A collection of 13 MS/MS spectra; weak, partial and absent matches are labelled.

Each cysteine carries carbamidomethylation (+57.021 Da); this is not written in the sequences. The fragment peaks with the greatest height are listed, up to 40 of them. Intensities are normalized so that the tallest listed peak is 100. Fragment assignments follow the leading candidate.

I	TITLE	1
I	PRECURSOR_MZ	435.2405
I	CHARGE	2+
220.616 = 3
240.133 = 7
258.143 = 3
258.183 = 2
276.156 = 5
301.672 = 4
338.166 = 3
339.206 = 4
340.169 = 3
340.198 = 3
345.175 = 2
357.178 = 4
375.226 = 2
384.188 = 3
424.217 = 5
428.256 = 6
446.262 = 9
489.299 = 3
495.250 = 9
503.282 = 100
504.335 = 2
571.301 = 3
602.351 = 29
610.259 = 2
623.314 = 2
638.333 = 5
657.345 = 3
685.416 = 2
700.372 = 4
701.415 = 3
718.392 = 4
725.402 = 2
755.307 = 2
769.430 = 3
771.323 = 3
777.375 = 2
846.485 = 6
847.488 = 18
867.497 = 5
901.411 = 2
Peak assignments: 503.282 is y5 | 602.351 is y6 | 446.262 is y4 | 495.250 is b6 | 240.133 is a3 | 428.256 is y4-H2O | 424.217 is b5 | 276.156 is y2 | 357.178 is internal GAVE | 258.143 is y2-H2O | 701.415 is y7 | 375.226 is y3
Sequence: [-18.0106]-EGVVGAVEK
Reliability: 0.75
Other contenders: other, probability 0.25

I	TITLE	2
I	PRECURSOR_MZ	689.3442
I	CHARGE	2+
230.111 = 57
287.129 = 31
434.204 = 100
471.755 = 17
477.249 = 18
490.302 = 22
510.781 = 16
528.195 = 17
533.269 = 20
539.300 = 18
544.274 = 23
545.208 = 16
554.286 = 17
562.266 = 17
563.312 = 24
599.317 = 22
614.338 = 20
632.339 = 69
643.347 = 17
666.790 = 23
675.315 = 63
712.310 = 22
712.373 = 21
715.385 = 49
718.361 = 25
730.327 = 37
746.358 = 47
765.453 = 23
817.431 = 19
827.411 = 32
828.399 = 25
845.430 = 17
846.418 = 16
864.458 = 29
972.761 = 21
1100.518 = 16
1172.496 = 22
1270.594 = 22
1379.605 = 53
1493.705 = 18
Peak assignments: 434.204 is y4 | 632.339 is y6 | 675.315 is b6 | 230.111 is y2 | 746.358 is b7 | 827.411 is b8-H2O | 828.399 is b8-NH3 | 718.361 is a7 | 533.269 is y5 | 845.430 is b8 | 545.208 is b5-NH3
Sequence: MTNTNLAVVFGPN
Reliability: 0.90
Other contenders: -
Monoisotopic mass: 1376.6758 Da; Intensity explained: 41%; Species: Homo sapiens; Order not shown by the fragments: M1-L6, F10-G11, P12-N13

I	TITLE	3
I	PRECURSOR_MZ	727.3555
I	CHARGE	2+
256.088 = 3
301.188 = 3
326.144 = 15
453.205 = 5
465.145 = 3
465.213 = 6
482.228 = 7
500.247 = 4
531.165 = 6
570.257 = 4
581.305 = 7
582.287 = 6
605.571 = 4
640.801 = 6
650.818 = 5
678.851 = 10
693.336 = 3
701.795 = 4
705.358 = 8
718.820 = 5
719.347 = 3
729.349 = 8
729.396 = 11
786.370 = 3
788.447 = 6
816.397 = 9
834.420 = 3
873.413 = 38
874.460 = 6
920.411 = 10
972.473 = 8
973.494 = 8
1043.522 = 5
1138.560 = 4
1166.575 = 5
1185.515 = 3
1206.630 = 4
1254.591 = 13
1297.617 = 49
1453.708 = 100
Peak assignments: 1453.708 is parent | 1297.617 is y12 | 873.413 is y7 | 326.144 is internal NT[-18.0106]GA | 816.397 is y6 | 972.473 is y8 | 729.349 is y5 | 482.228 is b6 | 581.305 is b7 | 640.801 is y12-NH3^2 | 465.213 is b6-NH3 | 1043.522 is y9 | 453.205 is y3
Sequence: GVNT[-18.0106]GAVGSYIYDR
Reliability: 0.85
Other contenders: other, probability 0.15
Monoisotopic mass: 1452.6997 Da; Intensity explained: 64%; Species: Homo sapiens; Order not shown by the fragments: G1-V2, N3-G5, Y10-I11, Y12-R14

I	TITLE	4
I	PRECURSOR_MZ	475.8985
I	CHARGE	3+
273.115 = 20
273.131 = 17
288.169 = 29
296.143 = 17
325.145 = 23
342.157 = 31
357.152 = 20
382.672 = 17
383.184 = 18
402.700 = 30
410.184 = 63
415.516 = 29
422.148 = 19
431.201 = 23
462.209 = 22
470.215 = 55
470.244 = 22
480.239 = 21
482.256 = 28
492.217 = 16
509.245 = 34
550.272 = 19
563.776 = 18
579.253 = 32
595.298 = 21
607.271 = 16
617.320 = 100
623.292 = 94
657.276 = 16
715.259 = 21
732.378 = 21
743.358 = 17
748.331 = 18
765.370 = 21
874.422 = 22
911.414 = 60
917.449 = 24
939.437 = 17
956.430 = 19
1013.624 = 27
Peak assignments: 617.320 is y4 | 623.292 is b6 | 410.184 is b4 | 470.215 is parent-NH3^3 | 509.245 is b5 | 917.449 is y6 | 470.244 is y3 | 595.298 is a6 | 956.430 is b8 | 492.217 is b5-NH3
Sequence: HSQGVNWFHWK
Reliability: 0.95
Other contenders: -
Monoisotopic mass: 1424.6738 Da; Intensity explained: 40%; Species: Homo sapiens; Order not shown by the fragments: H1-G4, H9-K11

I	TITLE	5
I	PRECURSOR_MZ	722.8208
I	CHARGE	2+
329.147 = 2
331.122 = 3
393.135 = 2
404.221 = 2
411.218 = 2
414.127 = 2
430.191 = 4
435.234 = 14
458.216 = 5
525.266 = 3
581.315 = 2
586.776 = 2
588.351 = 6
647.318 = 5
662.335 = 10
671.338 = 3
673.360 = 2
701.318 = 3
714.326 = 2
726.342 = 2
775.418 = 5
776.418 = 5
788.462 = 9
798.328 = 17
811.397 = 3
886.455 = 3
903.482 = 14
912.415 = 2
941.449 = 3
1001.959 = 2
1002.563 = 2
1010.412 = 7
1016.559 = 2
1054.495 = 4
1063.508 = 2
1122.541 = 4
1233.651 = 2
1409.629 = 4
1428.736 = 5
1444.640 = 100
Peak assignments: no ion series assigned
Sequence: unidentified

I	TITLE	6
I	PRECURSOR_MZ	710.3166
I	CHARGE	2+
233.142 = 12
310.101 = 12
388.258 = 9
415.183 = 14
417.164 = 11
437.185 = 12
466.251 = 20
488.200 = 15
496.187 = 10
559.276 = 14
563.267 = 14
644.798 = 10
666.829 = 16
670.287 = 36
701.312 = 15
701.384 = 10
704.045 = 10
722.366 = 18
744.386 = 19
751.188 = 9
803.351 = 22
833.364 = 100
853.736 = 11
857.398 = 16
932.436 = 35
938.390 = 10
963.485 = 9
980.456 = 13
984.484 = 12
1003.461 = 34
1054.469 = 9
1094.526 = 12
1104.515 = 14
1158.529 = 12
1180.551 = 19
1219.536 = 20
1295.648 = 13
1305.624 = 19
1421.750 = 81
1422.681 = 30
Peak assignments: no ion series assigned
Sequence: none found

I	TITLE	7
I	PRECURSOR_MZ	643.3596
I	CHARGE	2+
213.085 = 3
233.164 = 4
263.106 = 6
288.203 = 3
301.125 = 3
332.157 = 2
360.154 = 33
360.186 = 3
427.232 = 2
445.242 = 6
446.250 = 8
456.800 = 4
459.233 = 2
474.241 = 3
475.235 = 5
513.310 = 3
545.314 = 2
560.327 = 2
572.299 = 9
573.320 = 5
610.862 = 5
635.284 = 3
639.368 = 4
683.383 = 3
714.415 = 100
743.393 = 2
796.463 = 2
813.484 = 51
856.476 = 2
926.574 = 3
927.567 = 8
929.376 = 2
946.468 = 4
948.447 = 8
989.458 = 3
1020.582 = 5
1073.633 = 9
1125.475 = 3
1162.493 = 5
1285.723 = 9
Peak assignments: 714.415 is y6 | 813.484 is y7 | 360.154 is b3 | 572.299 is b5 | 1073.633 is y9 | 288.203 is y2 | 926.574 is y8 | 213.085 is b2 | 332.157 is a3 | 796.463 is y7-NH3
Sequence: PDFIVPLTDLR
Reliability: 0.99
Other contenders: -
Monoisotopic mass: 1284.7078 Da; Intensity explained: 64%; Species: Homo sapiens; Order not shown by the fragments: P1-D2, P6-D9, L10-R11

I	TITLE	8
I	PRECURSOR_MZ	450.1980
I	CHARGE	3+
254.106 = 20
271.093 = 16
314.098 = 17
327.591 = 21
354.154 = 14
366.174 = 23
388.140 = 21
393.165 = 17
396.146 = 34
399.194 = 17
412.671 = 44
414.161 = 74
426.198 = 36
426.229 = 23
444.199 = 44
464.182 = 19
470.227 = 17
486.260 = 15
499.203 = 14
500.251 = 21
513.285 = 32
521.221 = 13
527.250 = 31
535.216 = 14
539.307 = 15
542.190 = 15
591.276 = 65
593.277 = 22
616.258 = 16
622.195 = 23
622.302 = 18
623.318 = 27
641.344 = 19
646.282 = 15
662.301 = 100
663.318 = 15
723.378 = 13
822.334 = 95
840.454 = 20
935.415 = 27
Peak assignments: 662.301 is y5 | 822.334 is y6 | 414.161 is b5 | 591.276 is y4 | 444.199 is y3 | 396.146 is b5-H2O | 527.250 is b6 | 935.415 is y7 | 646.282 is y11^2
Sequence: GAS[-18.0106]TDICAFCHK
Reliability: 0.30
Other contenders: GAST[-18.0106]DICAFCHK, probability 0.30; GASTD[-18.0106]ICAFCHK, probability 0.25
The doubt is over which residue is modified.
Species: Homo sapiens

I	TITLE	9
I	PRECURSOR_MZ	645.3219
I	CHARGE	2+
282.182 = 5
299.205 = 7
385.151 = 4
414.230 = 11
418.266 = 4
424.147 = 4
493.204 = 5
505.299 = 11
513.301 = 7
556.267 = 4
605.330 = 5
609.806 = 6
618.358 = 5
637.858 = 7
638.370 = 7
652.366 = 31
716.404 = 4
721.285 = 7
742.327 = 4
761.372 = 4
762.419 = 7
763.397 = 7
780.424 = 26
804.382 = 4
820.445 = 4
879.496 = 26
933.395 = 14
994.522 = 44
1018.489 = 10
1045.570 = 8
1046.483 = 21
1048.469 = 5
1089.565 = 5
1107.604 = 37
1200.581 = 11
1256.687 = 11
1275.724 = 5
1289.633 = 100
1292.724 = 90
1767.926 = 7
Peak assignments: 1289.633 is parent | 1046.483 is b10 | 933.395 is b9 | 1200.581 is y11-H2O | 609.806 is y11^2 | 1089.565 is y10
Sequence: AEGPEVDVNLPK with a sodium ion in place of a proton (+21.982 Da) (unlocalised)
Reliability: 0.40
Other contenders: other, probability 0.60

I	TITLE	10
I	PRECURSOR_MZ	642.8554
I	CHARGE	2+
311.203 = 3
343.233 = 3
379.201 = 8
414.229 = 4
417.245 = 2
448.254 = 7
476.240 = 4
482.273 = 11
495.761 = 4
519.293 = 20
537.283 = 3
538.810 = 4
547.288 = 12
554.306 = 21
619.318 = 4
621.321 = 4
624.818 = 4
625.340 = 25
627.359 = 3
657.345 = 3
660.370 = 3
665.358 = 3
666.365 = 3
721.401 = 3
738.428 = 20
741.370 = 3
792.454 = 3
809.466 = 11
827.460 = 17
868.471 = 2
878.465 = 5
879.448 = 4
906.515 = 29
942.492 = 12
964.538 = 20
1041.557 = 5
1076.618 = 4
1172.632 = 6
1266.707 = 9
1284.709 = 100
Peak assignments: 1284.709 is parent | 906.515 is y8 | 625.340 is y5 | 554.306 is y4 | 738.428 is y6 | 519.293 is a6 | 547.288 is b6 | 809.466 is y7 | 482.273 is y9^2 | 379.201 is b4 | 1076.618 is y10 | 619.318 is internal PALAHE | 538.810 is y10^2 | 721.401 is y6-NH3 | 537.283 is y4-NH3 | 660.370 is b7 | 868.471 is b9 | 417.245 is y3
Sequence: [-18.0106]-EPLGPALAHELR
Reliability: 0.75
Other contenders: other, probability 0.25

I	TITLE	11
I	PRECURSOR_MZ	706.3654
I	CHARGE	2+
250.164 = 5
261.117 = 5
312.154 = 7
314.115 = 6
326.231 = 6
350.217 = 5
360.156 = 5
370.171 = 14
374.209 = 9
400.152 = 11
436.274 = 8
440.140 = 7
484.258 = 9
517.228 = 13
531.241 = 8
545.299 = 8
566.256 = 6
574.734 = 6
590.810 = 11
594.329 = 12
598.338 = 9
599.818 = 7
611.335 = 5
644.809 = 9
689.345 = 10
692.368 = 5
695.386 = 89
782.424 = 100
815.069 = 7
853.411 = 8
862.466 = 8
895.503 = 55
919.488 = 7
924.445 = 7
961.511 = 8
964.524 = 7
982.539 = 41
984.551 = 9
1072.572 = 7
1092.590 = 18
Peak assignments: 782.424 is y6 | 695.386 is y5 | 895.503 is y7 | 982.539 is y8 | 1092.590 is y9-H2O | 517.228 is b5 | 590.810 is y10-NH3^2 | 598.338 is y4 | 374.209 is internal PYL | 964.524 is y8-H2O
Sequence: VN[+0.9840]SQSLSPYLFR
Reliability: 0.85
Other contenders: other, probability 0.15
Monoisotopic mass: 1410.7143 Da; Intensity explained: 61%; Species: Homo sapiens; Order not shown by the fragments: V1-Q4, Y9-R12

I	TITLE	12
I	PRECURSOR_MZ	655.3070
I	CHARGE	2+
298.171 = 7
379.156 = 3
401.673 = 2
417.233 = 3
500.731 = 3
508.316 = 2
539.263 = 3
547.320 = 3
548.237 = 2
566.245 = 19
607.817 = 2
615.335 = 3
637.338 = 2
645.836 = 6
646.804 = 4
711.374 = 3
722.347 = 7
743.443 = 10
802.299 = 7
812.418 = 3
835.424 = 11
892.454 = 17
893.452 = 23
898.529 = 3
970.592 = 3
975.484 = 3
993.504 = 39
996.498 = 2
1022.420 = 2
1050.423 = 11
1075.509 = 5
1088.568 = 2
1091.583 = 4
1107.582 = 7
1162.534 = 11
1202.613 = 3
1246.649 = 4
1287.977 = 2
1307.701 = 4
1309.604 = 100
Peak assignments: 1309.604 is parent | 1162.534 is y12 | 1050.423 is b11 | 802.299 is b9 | 1075.509 is y11 | 646.804 is parent-NH3^2 | 500.731 is y10-H2O^2 | 379.156 is b4 | 508.316 is y4 | 1022.420 is a11
Sequence: FSGSGAGTDFTLK with a sodium ion in place of a proton (+21.982 Da) (unlocalised)
Reliability: 0.40
Other contenders: other, probability 0.60

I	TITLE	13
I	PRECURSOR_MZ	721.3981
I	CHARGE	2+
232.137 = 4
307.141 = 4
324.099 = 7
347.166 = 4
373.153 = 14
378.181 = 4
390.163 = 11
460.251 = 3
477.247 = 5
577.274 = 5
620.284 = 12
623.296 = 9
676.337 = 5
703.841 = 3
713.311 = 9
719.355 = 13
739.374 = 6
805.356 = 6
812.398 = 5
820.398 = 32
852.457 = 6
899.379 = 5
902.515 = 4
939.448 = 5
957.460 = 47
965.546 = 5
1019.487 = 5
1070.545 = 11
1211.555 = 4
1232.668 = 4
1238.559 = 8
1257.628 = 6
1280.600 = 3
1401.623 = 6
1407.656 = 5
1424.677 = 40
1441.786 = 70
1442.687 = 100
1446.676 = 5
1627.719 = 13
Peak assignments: 1441.786 is parent | 852.457 is b9 | 739.374 is b8 | 477.247 is y4 | 965.546 is b10 | 378.181 is y3 | 307.141 is y2 | 902.515 is y8
Sequence: QVAAST[-18.0106]AQLLVACK
Reliability: 0.15
Other contenders: QVAAS[-18.0106]TAQLLVACK, probability 0.10; other, probability 0.75
The doubt is over which residue is modified.

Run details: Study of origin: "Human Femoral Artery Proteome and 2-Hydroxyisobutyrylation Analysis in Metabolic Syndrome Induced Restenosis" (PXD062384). The origin of the sample is Homo sapiens. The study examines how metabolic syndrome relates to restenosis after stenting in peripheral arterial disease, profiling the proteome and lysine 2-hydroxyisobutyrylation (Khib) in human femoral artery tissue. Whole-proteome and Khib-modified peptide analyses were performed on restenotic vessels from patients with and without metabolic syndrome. Digest: trypsin. Instrument: timsTOF Pro. Fragments with a clear isotope pattern were recalculated as singly charged ions.